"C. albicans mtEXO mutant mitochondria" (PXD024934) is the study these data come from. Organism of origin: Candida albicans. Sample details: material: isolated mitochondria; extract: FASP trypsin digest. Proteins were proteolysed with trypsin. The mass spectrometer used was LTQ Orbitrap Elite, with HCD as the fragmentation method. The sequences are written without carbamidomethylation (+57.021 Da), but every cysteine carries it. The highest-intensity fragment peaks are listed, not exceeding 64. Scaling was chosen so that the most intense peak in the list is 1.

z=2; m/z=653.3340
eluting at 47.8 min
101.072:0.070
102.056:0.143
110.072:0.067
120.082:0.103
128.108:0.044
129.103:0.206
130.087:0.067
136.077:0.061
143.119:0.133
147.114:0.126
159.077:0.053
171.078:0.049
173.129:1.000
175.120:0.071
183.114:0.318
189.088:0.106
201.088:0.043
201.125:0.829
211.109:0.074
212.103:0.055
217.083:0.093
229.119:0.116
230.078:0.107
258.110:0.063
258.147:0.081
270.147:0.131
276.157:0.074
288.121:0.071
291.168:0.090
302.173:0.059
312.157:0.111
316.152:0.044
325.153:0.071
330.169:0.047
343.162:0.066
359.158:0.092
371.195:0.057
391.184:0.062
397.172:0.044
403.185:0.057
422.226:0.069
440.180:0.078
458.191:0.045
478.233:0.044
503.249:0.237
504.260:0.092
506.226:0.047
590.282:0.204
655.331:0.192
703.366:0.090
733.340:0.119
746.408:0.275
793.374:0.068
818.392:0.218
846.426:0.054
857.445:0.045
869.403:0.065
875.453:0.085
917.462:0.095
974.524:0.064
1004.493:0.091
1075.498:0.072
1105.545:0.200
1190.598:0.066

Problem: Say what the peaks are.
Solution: 147.11: y1 | 291.17: y3 | 503.25: y5 | 590.28: y6 | 703.37: y7 | 818.39: y8 | 917.46: y9 | 1004.49: y10 | 1105.55: y11 | 201.13: b2 | 302.17: b3 | 129.10: y1-H2O | 130.09: y1-NH3 | 183.11: b2-H2O | 371.20: b4-H2O | 173.13: a2 | 171.08: internal TS-H2O | 189.09: internal TS | 316.15: internal DIS | 403.19: internal TSVD

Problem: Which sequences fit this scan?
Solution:
- TVTSVDISPDGSK, probability 0.99
Apparently also in the isolation window: EVNDINDLDEK, charge 2, m/z 652.31; its peaks: 229.12: b2 | 276.16: y2 | 343.16: b3 | 391.18: y3 | 458.19: b4 | 733.34: y6 | 846.43: y7 | 1075.50: y9